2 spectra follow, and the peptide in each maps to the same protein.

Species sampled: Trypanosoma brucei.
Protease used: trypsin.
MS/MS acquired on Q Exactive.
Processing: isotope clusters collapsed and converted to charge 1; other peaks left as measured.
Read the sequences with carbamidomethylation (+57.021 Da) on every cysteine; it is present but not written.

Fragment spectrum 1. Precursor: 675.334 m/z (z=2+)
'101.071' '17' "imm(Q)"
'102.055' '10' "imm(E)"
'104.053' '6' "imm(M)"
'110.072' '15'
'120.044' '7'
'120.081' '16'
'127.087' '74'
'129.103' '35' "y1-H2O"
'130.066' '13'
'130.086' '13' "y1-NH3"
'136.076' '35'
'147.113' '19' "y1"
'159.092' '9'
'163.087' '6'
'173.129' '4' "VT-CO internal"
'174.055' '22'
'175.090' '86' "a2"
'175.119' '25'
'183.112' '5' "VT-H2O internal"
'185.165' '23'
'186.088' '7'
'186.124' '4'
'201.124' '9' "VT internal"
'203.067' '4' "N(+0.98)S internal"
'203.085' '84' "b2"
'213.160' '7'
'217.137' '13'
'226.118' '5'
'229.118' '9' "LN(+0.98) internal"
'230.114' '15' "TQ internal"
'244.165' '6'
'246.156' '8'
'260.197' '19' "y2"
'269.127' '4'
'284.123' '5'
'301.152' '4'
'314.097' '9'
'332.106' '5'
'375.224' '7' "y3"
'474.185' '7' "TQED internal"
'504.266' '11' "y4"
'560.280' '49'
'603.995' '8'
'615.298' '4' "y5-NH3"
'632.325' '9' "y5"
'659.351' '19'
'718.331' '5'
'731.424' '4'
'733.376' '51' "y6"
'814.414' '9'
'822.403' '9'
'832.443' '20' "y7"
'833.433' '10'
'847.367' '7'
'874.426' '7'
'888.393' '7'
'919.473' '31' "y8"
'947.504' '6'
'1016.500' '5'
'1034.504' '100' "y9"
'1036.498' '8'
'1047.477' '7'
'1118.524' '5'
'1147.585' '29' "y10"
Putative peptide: AMLN(+0.98)SVTQEDLK, 0.99

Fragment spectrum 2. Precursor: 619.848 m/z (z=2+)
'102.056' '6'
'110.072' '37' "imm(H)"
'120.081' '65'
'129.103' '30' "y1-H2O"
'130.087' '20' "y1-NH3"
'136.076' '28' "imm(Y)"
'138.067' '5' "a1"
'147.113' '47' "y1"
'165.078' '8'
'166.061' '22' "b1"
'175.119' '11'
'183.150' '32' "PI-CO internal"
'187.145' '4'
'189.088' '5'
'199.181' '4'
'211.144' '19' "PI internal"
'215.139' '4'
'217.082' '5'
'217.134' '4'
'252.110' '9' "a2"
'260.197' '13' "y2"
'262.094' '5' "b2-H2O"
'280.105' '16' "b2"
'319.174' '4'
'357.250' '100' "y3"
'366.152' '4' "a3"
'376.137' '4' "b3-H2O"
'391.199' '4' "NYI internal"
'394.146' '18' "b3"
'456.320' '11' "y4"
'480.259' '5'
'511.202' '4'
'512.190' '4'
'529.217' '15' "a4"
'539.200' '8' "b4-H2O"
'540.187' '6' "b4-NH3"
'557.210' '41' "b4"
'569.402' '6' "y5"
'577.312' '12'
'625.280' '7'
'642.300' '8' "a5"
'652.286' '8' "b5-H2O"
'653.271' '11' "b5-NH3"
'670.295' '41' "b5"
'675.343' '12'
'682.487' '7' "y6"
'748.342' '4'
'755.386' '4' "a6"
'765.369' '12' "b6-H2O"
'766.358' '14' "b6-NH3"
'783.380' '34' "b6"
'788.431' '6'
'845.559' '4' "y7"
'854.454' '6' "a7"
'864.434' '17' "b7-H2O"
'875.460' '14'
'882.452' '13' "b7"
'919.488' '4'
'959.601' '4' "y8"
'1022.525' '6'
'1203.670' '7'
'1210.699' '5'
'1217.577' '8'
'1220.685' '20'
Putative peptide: (+27.99)-HNNYILVPIK, 0.90

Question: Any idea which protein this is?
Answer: ATP-dependent 6-phosphofructokinase (pfk, O15648).

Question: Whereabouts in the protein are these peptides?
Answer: AMLNSVTQEDLK (19-30), HNNYILVPIK (419-428).

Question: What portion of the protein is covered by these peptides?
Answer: The protein has 487 residues and they cover 22 of them (5%).